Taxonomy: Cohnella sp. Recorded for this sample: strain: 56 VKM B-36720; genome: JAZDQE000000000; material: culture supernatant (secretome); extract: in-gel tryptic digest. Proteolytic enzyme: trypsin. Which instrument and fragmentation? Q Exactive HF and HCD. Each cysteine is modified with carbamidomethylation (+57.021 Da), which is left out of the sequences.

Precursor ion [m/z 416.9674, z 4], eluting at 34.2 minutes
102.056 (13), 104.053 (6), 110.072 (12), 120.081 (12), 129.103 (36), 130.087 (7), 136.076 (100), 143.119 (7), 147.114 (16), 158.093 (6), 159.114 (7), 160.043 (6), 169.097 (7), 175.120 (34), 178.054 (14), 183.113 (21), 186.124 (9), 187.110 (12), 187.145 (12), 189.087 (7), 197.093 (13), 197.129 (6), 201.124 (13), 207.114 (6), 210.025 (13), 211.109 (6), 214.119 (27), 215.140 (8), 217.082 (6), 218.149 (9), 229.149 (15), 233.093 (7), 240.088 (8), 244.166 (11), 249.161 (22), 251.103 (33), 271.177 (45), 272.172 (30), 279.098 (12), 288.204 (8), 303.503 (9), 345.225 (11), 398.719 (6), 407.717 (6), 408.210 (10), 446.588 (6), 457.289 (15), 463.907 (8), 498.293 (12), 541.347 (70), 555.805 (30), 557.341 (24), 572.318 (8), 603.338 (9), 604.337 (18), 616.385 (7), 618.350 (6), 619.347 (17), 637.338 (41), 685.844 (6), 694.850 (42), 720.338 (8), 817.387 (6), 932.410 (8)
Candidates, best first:
1. LYDYDRPGLDGKPR (99%)
Mods: none | Calculated mass: 1663.8318 Da | Precursor mass error: +5.2 ppm | Explained intensity: 35% | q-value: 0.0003 | Observed mass: 1663.840 Da | Order not shown by the fragments: L1-Y2, R6-L9, G11-K12
Interpreted peaks:
102.056 13 ?
104.053 6 ?
110.072 12 ?
120.081 12 ?
129.103 36 ?
130.087 7 ?
136.076 100 immonium Y
143.119 7 ?
147.114 16 ?
158.093 6 y1-17
159.114 7 ?
160.043 6 ?
169.097 7 ?
175.120 34 y1
178.054 14 ?
183.113 21 ?
186.124 9 ?
187.110 12 ?
187.145 12 ?
189.087 7 ?
197.093 13 ?
197.129 6 ?
201.124 13 ?
207.114 6 ?
210.025 13 ?
211.109 6 ?
214.119 27 ?
215.140 8 ?
217.082 6 ?
218.149 9 ?
229.149 15 y4^2
233.093 7 ?
240.088 8 ?
244.166 11 ?
249.161 22 a2
251.103 33 ?
271.177 45 ?
272.172 30 y2
279.098 12 ?
288.204 8 ?
303.503 9 ?
345.225 11 ?
398.719 6 ?
407.717 6 ?
408.210 10 ?
446.588 6 ?
457.289 15 y4
463.907 8 ?
498.293 12 y9^2
541.347 70 ?
555.805 30 y10^2
557.341 24 ?
572.318 8 y5
603.338 9 ?
604.337 18 ?
616.385 7 ?
618.350 6 ?
619.347 17 ?
637.338 41 y11^2
685.844 6 y12-18^2
694.850 42 y12^2
720.338 8 ?
817.387 6 ?
932.410 8 ?